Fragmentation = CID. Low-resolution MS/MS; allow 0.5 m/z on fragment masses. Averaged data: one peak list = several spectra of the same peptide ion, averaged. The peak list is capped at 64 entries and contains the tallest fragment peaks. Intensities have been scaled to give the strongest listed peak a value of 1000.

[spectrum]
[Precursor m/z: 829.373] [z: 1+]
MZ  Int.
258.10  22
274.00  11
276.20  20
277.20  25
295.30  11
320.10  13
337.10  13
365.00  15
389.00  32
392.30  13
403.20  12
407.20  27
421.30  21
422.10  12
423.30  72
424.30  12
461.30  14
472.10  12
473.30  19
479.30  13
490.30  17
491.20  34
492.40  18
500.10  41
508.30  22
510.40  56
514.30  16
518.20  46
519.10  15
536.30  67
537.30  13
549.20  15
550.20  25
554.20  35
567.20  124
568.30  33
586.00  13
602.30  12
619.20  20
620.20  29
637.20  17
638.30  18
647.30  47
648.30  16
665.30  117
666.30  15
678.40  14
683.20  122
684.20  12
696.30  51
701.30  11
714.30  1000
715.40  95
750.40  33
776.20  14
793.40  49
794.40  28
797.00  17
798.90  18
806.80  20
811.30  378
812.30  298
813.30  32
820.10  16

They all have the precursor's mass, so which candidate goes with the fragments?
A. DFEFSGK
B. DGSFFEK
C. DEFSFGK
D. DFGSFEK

D: DFGSFEK.

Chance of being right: 99%
Peaks accounted for:
567.20  y(5)
714.30  y(6)
683.20  b(6)
665.30  b(6)-H2O
811.30  prec-H2O
568.30  y(5) 13C
666.30  b(6)-H2O 13C
684.20  b(6) 13C
715.40  y(6) 13C